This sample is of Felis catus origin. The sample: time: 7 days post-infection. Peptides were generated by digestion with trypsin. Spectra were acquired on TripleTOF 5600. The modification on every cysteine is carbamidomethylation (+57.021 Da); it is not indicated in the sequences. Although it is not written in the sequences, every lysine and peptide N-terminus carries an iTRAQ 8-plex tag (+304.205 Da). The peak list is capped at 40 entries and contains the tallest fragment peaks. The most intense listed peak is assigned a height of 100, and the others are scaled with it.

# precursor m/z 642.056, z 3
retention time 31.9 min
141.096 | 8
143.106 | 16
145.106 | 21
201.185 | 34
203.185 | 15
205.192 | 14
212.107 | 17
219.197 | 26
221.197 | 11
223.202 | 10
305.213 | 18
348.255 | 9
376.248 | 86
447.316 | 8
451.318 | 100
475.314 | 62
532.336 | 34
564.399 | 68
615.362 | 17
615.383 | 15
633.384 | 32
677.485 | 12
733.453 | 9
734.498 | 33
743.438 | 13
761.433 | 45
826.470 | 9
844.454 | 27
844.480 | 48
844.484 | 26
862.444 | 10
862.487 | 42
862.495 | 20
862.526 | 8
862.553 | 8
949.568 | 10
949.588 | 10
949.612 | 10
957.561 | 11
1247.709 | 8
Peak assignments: 305.21 cleaved tag | 348.26 a1 | 376.25 b1 | 447.32 a2 | 451.32 y1 | 475.31 b2 | 532.34 b3 | 564.40 y2 | 615.38 b4-18 | 633.38 b4 | 677.49 y3 | 734.50 y4 | 743.44 b5-18 | 761.43 b5 | 844.48 b6-18 | 862.50 b6 | 862.55 y6 | 949.59 y7 | 957.56 b7-18 | 1247.71 b11
Peptide: AVGTQTLSGAGLLK
Conf.: confident
Competing matches: none
Modifications: only the fixed ones
Calculated monoisotopic mass: 1923.1614 Da
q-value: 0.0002
Protein's organism: Felis catus
Order not fixed by the main ion series: G9-A10